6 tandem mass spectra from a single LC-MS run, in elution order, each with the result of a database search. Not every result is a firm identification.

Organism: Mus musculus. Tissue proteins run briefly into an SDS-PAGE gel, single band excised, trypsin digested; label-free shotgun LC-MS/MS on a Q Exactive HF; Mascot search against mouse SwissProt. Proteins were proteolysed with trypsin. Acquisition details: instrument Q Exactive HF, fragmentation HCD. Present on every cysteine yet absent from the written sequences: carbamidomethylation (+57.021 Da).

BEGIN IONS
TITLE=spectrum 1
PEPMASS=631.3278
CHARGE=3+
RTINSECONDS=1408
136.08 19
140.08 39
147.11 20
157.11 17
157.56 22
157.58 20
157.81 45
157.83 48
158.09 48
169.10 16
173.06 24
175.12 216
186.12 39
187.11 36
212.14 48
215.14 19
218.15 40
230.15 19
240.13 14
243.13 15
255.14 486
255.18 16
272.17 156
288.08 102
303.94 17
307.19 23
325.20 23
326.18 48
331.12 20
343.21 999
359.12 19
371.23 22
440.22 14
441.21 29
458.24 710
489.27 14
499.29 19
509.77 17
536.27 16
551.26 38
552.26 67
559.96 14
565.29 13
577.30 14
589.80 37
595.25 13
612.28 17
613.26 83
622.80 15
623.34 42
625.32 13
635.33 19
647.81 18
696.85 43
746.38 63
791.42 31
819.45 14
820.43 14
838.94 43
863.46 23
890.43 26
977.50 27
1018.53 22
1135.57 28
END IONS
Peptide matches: {"DVGKVVDSDRPEGSKFR isolated at M+1": "90%"}
Labelled peaks: 175.12 (y1), 820.43 (y7), 589.80 (y10^2), 696.85 (y12^2), 746.38 (y13^2), 838.94 (y15^2), 499.29 (b5), 536.27 (b10^2), 157.11 (y1-H2O), 158.09 (y1-NH3), 577.30 (y5-NH3), 187.11 (a2), 625.32 (precursor-NH3^3)

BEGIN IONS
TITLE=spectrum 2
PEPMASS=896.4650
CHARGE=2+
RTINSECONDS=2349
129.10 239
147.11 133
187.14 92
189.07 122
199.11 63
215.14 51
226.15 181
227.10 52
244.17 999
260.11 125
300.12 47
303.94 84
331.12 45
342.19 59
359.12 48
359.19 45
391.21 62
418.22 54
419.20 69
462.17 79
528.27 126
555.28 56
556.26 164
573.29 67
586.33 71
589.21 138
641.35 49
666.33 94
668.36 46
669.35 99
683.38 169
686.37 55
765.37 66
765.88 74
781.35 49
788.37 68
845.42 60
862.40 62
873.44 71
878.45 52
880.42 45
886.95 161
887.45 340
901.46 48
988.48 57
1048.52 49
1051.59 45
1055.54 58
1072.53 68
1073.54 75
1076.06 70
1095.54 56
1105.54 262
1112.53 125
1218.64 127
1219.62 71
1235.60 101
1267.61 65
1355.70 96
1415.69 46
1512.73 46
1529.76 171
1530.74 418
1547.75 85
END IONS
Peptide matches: {"QLGHHIGFLSVQDDPK isolated at M+1": "99%"}
Protein match: Nebulin (Neb, A0A571BF58) | Protein positions: 2310-2325
Labelled peaks: 147.11 (y1), 244.17 (y2), 359.19 (y3), 788.37 (y7), 901.46 (y8), 1048.52 (y9), 1105.54 (y10), 1218.64 (y11), 1355.70 (y12), 573.29 (b5), 686.37 (b6), 1547.75 (b14), 129.10 (y1-H2O), 226.15 (y2-H2O), 418.22 (b4-H2O), 419.20 (b4-NH3), 555.28 (b5-H2O), 556.26 (b5-NH3), 668.36 (b6-H2O), 669.35 (b6-NH3), 873.44 (b8-NH3), 1073.54 (b10-NH3), 586.33 (b11-H2O^2), 1415.69 (b13-NH3), 1529.76 (b14-H2O), 1530.74 (b14-NH3), 765.37 (b14-H2O^2), 765.88 (b14-NH3^2), 886.95 (precursor-H2O^2), 887.45 (precursor-NH3^2), 359.12 (internal QDD)

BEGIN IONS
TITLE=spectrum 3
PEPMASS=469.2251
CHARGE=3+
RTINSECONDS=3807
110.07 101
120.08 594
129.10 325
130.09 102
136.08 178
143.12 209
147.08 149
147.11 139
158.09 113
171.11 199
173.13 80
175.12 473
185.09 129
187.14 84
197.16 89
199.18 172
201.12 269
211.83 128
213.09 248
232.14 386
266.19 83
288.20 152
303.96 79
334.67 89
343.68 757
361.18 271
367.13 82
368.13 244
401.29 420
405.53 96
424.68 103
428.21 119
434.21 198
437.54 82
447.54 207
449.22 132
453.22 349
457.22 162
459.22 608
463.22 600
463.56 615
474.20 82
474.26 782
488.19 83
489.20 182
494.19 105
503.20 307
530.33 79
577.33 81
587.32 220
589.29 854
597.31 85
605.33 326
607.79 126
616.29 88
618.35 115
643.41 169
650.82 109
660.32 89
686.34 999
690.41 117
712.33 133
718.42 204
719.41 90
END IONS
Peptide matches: unassigned

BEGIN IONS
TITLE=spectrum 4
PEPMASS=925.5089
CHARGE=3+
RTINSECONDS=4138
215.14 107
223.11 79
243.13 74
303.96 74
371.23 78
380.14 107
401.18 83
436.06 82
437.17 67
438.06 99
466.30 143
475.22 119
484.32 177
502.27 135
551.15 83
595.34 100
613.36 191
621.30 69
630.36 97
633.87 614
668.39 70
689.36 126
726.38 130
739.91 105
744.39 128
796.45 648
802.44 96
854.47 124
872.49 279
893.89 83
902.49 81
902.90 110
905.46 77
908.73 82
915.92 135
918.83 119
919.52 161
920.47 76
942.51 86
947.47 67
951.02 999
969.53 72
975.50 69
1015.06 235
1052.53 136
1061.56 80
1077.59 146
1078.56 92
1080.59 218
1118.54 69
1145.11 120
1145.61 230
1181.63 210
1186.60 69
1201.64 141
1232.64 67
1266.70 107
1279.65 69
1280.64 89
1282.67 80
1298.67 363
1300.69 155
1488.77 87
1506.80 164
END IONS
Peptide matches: {"EIKLEMKPPDIPDSRVPIPTMPIR isolated at M+2": "90%"}
Protein match: Titin (Ttn, A2ASS6) | Protein positions: 9815-9838
Labelled peaks: 633.87 (y11^2), 739.91 (y13^2), 796.45 (y14^2), 902.49 (y16^2), 951.02 (y17^2), 1015.06 (y18^2), 1080.59 (y19^2), 1145.11 (y20^2), 1201.64 (y21^2), 243.13 (b2), 371.23 (b3), 484.32 (b4), 613.36 (b5), 744.39 (b6), 872.49 (b7), 969.53 (b8), 1181.63 (b10), 1506.80 (b13), 942.51 (y17-NH3^2), 466.30 (b4-H2O), 595.34 (b5-H2O), 726.38 (b6-H2O), 854.47 (b7-H2O), 1488.77 (b13-H2O), 215.14 (a2), 918.83 (precursor-H2O^3), 502.27 (internal KLEM), 1145.61 (y20^2 M+1)

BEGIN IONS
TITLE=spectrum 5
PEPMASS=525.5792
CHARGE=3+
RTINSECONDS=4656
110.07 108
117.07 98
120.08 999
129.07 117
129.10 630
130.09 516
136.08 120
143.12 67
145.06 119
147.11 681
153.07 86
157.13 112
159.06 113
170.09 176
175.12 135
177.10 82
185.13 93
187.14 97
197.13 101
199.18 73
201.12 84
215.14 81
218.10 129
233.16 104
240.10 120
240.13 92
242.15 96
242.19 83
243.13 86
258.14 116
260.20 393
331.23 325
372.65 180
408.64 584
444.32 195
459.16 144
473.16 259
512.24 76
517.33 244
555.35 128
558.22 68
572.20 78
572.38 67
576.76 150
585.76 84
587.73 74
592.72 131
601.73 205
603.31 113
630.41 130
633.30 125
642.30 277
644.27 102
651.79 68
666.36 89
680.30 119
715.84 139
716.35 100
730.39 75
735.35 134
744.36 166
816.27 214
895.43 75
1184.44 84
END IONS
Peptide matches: {"SGFIEEDELGSILK, carrying a calcium ion in place of two protons (+37.947 Da) at an undetermined site": "90%"}
Protein match: Parvalbumin alpha (Pvalb, P32848) | Protein positions: 56-69
Labelled peaks: 147.11 (y1), 260.20 (y2), 187.14 (y3^2), 517.33 (y5), 630.41 (y6), 585.76 (y10^2), 642.30 (y11^2), 715.84 (y12^2), 145.06 (b2), 816.27 (b7), 129.10 (y1-H2O), 130.09 (y1-NH3), 242.19 (y2-H2O), 512.24 (y9-H2O^2), 576.76 (y10-H2O^2), 633.30 (y11-H2O^2), 735.35 (y13-H2O^2), 1184.44 (b11-H2O), 117.07 (a2), 201.12 (internal SI), 215.14 (internal IE-CO), 240.13 (internal LGS-H2O), 243.13 (internal IE), 258.14 (internal LGS), 120.08 (imm F)

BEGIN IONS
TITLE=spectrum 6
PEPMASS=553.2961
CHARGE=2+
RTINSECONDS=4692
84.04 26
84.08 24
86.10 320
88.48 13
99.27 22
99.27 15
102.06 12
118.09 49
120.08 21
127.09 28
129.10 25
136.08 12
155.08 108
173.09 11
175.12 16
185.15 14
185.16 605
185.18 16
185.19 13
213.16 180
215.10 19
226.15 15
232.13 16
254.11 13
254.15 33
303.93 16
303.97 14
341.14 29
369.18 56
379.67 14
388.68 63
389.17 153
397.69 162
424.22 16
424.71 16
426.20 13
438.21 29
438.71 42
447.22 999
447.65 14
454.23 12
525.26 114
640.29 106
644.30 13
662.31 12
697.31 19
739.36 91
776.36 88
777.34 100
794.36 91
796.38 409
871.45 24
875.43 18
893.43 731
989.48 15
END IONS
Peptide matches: not identified